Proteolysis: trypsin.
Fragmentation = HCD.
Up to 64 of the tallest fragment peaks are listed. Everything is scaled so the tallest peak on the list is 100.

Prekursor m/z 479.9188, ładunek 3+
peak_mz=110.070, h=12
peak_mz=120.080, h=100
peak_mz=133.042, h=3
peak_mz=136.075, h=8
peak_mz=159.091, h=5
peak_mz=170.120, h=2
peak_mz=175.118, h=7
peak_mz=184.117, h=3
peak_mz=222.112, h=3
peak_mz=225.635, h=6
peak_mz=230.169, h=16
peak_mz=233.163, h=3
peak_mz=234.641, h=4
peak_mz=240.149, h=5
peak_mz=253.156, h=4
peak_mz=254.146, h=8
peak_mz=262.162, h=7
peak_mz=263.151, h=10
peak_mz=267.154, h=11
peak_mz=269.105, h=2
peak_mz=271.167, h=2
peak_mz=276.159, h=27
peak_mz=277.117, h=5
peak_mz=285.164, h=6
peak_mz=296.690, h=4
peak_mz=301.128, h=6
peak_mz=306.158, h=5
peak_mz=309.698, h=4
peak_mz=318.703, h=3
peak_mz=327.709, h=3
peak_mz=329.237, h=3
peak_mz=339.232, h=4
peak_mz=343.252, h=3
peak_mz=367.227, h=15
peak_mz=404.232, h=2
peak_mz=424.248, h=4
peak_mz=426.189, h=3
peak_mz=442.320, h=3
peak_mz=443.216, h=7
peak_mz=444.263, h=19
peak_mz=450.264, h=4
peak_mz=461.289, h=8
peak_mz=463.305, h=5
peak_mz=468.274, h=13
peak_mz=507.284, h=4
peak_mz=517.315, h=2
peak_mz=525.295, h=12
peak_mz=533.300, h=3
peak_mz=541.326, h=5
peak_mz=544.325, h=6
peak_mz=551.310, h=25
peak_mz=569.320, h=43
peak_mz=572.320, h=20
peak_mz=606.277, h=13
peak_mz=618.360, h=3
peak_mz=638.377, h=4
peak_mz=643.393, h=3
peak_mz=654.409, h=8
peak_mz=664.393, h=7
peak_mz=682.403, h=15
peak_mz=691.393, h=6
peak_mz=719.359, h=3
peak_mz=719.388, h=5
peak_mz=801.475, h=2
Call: [TMT6plex]-VDQFLYHMR
Posterior probability: 99%
Mods: a TMT 6/10/11-plex tag on the N-terminus | Molecular formula: C63[13C]4H101N16[15N]O16S | Monoisotopic mass: 1436.7437 Da | Precursor mass error: -6.4 ppm | Share of listed intensity explained: 41% | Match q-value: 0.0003 | Measured neutral mass: 1436.735 Da
Assignments: Imm-H = 110.07, Imm-F = 120.08, Imm-Y = 136.08, y1 = 175.12, y3²⁺ = 222.11, intact tag = 230.17, y2 = 306.16, b1 = 329.24, y3-NH3 = 426.19, y3 = 443.22, b2 = 444.26, a3 = 544.33, b3 = 572.32, y4 = 606.28, a4 = 691.39, y5 = 719.36, b4 = 719.39